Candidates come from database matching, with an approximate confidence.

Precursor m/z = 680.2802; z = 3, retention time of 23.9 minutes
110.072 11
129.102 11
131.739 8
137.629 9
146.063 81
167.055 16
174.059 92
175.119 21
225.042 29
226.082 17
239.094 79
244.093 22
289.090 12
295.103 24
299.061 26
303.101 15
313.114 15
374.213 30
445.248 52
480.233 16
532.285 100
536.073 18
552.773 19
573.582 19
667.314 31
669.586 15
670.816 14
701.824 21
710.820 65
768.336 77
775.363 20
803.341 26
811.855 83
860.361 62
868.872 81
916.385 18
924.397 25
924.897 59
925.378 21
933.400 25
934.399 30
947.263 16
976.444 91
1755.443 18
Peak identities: {"175.12": "y1 +R", "374.21": "y3 +AQ", "445.25": "y4 +A", "532.29": "y5 +S", "775.36": "y7 +DQ", "976.44": "y10 +GSG", "552.77": "y11(2+) +K", "667.31": "y13(2+) +ND", "710.82": "y14(2+) +S", "768.34": "y15(2+) +D", "811.86": "y16(2+) +S", "868.87": "y17(2+) +N", "933.40": "y18(2+) +E", "174.06": "b1 +(+42.01)-M", "303.10": "b2 +E", "701.82": "y14-H2O(2+)", "803.34": "y16-NH3(2+)", "860.36": "y17-NH3(2+)", "924.40": "y18-H2O(2+)", "924.90": "y18-NH3(2+)", "146.06": "a1", "226.08": "EN-H2O internal", "244.09": "EN internal"}
Call: (+42.01)-MENSDSNDKGSGDQSAAQR [99%]
Intensity explained: 72%; Bonds covered: 13 of 18; Neutral mass: 2037.819 Da

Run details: This one is from Homo sapiens. The digesting enzyme was trypsin. The spectra were recorded with HCD fragmentation.